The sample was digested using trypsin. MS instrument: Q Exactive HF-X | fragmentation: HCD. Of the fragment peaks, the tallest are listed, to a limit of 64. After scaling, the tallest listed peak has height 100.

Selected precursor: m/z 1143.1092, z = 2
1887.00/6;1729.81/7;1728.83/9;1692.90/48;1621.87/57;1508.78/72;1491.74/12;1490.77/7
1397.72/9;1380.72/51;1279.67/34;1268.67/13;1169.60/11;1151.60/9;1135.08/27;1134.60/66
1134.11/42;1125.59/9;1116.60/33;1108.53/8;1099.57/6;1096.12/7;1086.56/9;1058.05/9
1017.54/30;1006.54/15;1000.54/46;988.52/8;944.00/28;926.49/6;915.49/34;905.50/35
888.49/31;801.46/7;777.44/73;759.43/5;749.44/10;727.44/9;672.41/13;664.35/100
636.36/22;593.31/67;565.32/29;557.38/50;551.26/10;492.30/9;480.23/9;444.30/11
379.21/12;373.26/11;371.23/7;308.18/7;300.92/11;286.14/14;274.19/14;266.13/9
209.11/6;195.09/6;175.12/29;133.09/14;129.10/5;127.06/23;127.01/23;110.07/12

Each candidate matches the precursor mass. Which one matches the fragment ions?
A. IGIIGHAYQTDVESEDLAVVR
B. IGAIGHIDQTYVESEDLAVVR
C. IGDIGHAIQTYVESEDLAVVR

IGDIGHAIQTYVESEDLAVVR (C).

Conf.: secure, 99%
Labelled peaks:
m/z 175.12: y1 +R
m/z 274.19: y2 +V
m/z 373.26: y3 +V
m/z 444.30: y4 +A
m/z 557.38: y5 +L
m/z 672.41: y6 +D
m/z 801.46: y7 +E
m/z 888.49: y8 +S
m/z 1017.54: y9 +E
m/z 1116.60: y10 +V
m/z 1279.67: y11 +Y
m/z 1380.72: y12 +T
m/z 1508.78: y13 +Q
m/z 1621.87: y14 +I
m/z 1692.90: y15 +A
m/z 915.49: y16^2 +H
m/z 1887.00: y17 +G
m/z 944.00: y17^2
m/z 1000.54: y18^2 +I
m/z 1058.05: y19^2 +D
m/z 1086.56: y20^2 +G
m/z 286.14: b3 +IGD
m/z 593.31: b6 +IGH
m/z 664.35: b7 +A
m/z 777.44: b8 +I
m/z 905.50: b9 +Q
m/z 1006.54: b10 +T
m/z 1169.60: b11 +Y
m/z 1268.67: b12 +V
m/z 1397.72: b13 +E
m/z 1728.83: b16 +SED
m/z 1099.57: y10-NH3
m/z 1490.77: y13-H2O
m/z 1491.74: y13-NH3
m/z 759.43: b8-H2O
m/z 1151.60: b11-H2O
m/z 565.32: a6
m/z 636.36: a7
m/z 749.44: a8
m/z 1134.11: precursor-H2O^2
m/z 1134.60: precursor-NH3^2
m/z 195.09: internal GH
m/z 209.11: internal HA
m/z 266.13: internal GHA
m/z 308.18: internal IGH
m/z 379.21: internal IGHA
m/z 110.07: immonium H